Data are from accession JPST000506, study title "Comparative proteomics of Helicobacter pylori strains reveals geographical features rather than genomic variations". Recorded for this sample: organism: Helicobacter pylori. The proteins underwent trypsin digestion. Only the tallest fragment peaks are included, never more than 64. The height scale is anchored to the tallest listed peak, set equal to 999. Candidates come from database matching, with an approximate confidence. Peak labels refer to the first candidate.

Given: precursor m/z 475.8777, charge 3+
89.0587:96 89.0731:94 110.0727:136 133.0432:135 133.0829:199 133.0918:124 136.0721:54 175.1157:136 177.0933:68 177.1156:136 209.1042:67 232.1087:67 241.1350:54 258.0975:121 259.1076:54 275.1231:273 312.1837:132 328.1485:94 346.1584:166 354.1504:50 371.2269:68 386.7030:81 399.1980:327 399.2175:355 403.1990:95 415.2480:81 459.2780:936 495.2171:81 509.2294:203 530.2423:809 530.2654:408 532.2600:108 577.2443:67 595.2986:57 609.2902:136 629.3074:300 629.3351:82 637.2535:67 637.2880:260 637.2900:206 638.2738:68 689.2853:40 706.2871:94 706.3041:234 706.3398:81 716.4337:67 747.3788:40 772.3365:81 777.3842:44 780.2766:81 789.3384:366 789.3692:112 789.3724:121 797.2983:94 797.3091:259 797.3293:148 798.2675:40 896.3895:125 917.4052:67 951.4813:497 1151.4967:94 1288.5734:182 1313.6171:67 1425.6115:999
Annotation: y(1) +R at 175.1157, y(2) +H at 312.1837, y(3) +S at 399.2175, y(4) +M at 530.2423, y(5) +V at 629.3074, y(6) +C[Carbamidomethyl] at 789.3384, y(7) +Q at 917.4052, y(9) +AY at 1151.4967, y(10) +H at 1288.5734, b(2) +HH at 275.1231, b(3) +A at 346.1584, b(4) +Y at 509.2294, b(5) +Q at 637.2880, b(6) +C[Carbamidomethyl] at 797.3091, b(7) +V at 896.3895, y(6)-NH3 at 772.3365, b(3)-H2O at 328.1485, b(6)-NH3 at 780.2766, precursor at 1425.6115, imm(H) at 110.0727, imm(C(cam)) at 133.0432, imm(Y) at 136.0721
Peptide candidates:
- HHAYQC[Carbamidomethyl]VMSHR 99%
Modified residues: carbamidomethylation on C6 | Elemental formula: C59H88N22O16S2 | Share of listed intensity explained: 48% | Protein's organism: Helicobacter pylori | Precursor neutral mass: 1424.611 Da | Stretches of unproven order: none